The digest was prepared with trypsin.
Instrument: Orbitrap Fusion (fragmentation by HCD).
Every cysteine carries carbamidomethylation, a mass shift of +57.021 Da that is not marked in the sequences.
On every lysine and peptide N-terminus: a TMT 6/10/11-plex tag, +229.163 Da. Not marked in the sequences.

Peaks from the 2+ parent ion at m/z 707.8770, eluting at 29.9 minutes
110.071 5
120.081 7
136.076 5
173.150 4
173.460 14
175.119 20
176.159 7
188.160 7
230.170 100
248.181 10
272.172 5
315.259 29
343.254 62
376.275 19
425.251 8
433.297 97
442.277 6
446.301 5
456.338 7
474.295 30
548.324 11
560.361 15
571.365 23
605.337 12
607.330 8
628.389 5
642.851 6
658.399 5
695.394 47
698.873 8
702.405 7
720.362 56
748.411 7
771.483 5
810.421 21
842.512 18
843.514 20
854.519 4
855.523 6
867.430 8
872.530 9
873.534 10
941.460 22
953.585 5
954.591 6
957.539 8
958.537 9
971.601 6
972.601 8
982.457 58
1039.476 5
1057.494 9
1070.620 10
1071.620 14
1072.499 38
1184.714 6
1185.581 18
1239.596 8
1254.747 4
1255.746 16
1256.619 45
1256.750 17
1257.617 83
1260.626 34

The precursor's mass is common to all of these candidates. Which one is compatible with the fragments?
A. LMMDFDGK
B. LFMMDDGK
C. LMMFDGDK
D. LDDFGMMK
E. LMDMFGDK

A, which is LMMDFDGK. Matched b and y ions per candidate: 14 for A, 8 for B, 10 for C, 5 for D and 10 for E.

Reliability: firm, 99%
Fragment matches: 376.275 y1; 433.297 y2; 548.324 y3; 695.394 y4; 810.421 y5; 941.460 y6; 1072.499 y7; 343.254 b1; 474.295 b2; 605.337 b3; 720.362 b4; 867.430 b5; 982.457 b6; 1039.476 b7; 315.259 a1; 446.301 a2; 698.873 precursor-18^2; 120.081 immonium F; 230.170 whole tag